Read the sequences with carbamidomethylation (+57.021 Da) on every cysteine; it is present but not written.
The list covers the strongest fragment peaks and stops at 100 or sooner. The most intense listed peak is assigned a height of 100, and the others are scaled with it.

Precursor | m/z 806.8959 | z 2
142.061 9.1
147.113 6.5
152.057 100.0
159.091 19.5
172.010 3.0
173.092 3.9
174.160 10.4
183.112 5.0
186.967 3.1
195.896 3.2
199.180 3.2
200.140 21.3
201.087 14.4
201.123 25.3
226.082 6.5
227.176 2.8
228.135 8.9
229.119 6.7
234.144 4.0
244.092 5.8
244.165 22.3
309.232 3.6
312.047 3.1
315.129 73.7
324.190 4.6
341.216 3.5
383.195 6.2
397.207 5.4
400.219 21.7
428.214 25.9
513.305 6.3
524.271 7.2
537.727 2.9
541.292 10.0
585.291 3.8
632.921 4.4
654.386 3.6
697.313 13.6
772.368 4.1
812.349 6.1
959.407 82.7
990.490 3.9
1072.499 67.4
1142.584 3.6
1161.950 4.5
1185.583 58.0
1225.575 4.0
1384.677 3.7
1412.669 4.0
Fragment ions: y1 +K = 147.113, y2 +S = 234.144, y3 +Y = 397.207, y6 +AND = 697.313, y7 +D = 812.349, y8 +F = 959.407, y9 +I = 1072.499, y10 +L = 1185.583, b2 +AE = 201.087, b3 +N = 315.129, b4 +I = 428.214, b5 +L = 541.292, b6 +I = 654.386, b5-NH3 = 524.271, a2 = 173.092, a4 = 400.219, a5 = 513.305, int(IL-CO) = 199.180, int(NI-CO) = 200.140, int(EN-H2O) = 226.082, int(IL) = 227.176, int(NI) = 228.135, int(EN) = 244.092, int(NIL) = 341.216
Possible identities: {"AENILIFDANDYSK": 0.99}
Elemental formula: C72H109N17O25
Protein match: Putative serine/threonine-protein kinase C01C4.3 (C01C4.3, Q11090)
Protein's organism: Caenorhabditis elegans
Order not fixed by the main ion series: A1-E2, A9-D11

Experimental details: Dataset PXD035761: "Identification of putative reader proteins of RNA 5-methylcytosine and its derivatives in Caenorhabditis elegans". The sample comes from Caenorhabditis elegans. Conditions of this sample: material: whole worm lysate, RNA bait pulldown; time: gravid adult; medium: NGM plates with E. coli HB101. The digestion used trypsin. Acquisition was done on Q Exactive. Fragment peaks have been charge-reduced to 1+ wherever their charge could be determined.